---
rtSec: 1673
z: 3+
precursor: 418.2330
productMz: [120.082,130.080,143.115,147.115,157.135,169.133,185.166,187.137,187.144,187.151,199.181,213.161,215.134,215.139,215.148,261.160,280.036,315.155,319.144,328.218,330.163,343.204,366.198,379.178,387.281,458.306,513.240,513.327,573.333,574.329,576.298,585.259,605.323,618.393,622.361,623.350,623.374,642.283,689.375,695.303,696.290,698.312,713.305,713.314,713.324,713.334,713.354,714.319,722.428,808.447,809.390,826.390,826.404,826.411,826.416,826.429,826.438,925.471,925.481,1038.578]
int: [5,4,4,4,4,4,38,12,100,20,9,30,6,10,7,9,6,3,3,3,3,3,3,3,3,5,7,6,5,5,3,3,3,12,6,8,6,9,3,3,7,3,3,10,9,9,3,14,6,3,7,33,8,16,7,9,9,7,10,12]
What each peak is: y1 at 147.115, y2 at 261.160, y4 at 513.240, y5 at 642.283, y6 at 713.324, y7 at 826.404, y8 at 925.471, y9 at 1038.578, b2 at 215.139, b3 at 328.218, y6-H2O at 695.303, y6-NH3 at 696.290, y7-NH3 at 809.390, a2 at 187.144
Plausible peptides:
1) TILVIAEHDNK	99%
Modified residues: none
Elemental formula: C55H93N15O18
Theoretical neutral mass: 1251.6823 Da
Precursor error: -4.1 ppm
Matched intensity: 35%
Cleavages seen: 8 of 10
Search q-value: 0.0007
Measured neutral mass: 1251.677 Da
Order taken from the database: T1-I2, H8-D9

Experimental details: enzyme=trypsin. Instrument of acquisition: Orbitrap Fusion.